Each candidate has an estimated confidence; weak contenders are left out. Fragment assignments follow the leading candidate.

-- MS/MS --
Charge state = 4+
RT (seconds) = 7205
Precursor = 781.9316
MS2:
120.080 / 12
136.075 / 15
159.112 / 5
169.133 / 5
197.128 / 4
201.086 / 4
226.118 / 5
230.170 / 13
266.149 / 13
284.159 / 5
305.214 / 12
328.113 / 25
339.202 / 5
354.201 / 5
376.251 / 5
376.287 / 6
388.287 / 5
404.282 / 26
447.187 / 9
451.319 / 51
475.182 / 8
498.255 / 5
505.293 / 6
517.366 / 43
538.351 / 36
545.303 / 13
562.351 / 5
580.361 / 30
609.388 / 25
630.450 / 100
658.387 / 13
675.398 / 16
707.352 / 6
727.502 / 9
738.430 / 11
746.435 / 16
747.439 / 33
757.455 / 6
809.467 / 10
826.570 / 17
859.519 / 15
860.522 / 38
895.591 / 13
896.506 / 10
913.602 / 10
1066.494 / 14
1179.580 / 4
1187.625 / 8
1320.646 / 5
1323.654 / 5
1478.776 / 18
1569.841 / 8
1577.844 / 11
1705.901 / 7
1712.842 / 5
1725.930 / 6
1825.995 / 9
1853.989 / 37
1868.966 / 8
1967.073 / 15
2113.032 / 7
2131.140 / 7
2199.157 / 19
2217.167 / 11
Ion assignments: no ion series assigned
Proposed peptide: no reliable match
Measured neutral mass: 3123.697 Da

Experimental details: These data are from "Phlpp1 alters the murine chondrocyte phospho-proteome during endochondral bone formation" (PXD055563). The specimen is from Mus musculus. Recorded for this sample: material: chondrocytes; extract: total protein (unenriched); fraction: 10. Protease used: trypsin. The instrument was Orbitrap Fusion Lumos.